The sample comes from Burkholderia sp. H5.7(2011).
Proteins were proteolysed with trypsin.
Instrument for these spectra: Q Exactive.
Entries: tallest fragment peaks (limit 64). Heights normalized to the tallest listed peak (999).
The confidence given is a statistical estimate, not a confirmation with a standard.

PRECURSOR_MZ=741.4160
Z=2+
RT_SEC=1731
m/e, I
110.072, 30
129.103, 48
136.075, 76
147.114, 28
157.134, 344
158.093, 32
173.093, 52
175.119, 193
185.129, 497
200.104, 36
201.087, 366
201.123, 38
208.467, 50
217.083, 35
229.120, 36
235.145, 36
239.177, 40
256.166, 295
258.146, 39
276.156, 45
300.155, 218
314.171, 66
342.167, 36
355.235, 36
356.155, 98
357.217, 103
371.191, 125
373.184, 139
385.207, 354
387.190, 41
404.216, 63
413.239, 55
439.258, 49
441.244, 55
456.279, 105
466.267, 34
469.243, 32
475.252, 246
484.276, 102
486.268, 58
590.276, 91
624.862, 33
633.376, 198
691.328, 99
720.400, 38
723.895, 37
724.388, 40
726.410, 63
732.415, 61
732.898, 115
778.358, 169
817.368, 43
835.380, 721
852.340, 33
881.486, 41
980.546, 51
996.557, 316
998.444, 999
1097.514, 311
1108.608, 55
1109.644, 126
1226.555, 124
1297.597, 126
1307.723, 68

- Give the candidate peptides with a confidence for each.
  SERLPANLVQAQR
Probability correct: 0.99

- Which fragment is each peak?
  y1-NH3: 158.093
y1: 175.119
b2: 217.083
b3-NH3: 356.155
b3: 373.184
b8++: 441.244
b4-NH3: 469.243
b4: 486.268
y11-NH3++: 624.862
y11++: 633.376
precursor-H2O++: 732.415
precursor-NH3++: 732.898
b8: 881.486
b9: 980.546
y9: 996.557
b10: 1108.608
y10: 1109.644
b12: 1307.723

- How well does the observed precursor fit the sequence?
  Since the calculated m/z is 741.4128, the error works out to +4.3 ppm.

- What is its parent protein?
  6-phosphogluconate dehydrogenase, decarboxylating (CO711_31865, A0ABM6P3Z4, Burkholderia cepacia), residues 436 to 448; it is shared, with other genes numbering 13.

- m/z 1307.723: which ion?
  The identity of the m/z 1307.723 peak is b12: the first 12 residues (SERLPANLVQAQ), charge 1+.